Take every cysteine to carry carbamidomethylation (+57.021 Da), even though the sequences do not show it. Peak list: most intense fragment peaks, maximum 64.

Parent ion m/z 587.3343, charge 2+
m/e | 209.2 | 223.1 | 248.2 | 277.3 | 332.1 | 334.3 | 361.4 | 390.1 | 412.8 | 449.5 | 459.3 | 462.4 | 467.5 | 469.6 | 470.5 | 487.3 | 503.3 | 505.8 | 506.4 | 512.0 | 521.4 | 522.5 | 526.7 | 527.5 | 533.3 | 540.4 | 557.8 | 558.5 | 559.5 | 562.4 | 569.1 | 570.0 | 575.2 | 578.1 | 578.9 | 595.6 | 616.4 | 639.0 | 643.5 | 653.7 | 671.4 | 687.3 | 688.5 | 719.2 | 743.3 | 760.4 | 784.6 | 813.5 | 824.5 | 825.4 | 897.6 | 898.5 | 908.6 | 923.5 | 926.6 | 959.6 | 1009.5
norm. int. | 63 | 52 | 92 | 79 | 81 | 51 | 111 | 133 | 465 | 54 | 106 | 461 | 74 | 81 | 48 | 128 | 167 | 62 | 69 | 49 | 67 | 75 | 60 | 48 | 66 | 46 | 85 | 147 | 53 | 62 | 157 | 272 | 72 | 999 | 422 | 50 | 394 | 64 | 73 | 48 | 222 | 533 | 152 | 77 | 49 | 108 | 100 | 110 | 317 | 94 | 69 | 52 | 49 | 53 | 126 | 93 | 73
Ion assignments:
223.1  a(2)+
248.2  y(2)+
332.1  b(3)-H2O+
361.4  y(3)+
412.8  y(8)++
459.3  a(4)+
462.4  y(9)++
487.3  b(4)+
503.3  y(5)+
540.4  b(5)-H2O+
578.1  precursor-H2O++
616.4  y(6)+
643.5  a(6)+
671.4  b(6)+
687.3  y(7)+
688.5  y(7)+ isotope
813.5  b(8)+
824.5  y(8)+
825.4  y(8)+ isotope
908.6  b(9)-H2O+
923.5  y(9)+
926.6  b(9)+
1009.5  b(10)-H2O+
Possible peptides:
* YSVHALAAITK	near certain
Mods: none
Monoisotopic mass: 1172.6554 Da
Mass error: -1.1 ppm
Matched intensity: 62%
Bonds covered: 7 of 10
Measured neutral mass: 1172.654 Da

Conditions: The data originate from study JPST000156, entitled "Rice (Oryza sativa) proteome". Material from Oryza sativa was analysed. Tryptic digests of cultured rice cell proteins, optionally fractionated by SCX or IEF; nanoLC-MS/MS on an LTQ Orbitrap hybrid ion trap-orbitrap. Enzyme: trypsin. Spectrometer: LTQ Orbitrap. Fragment tolerance: 0.5 m/z.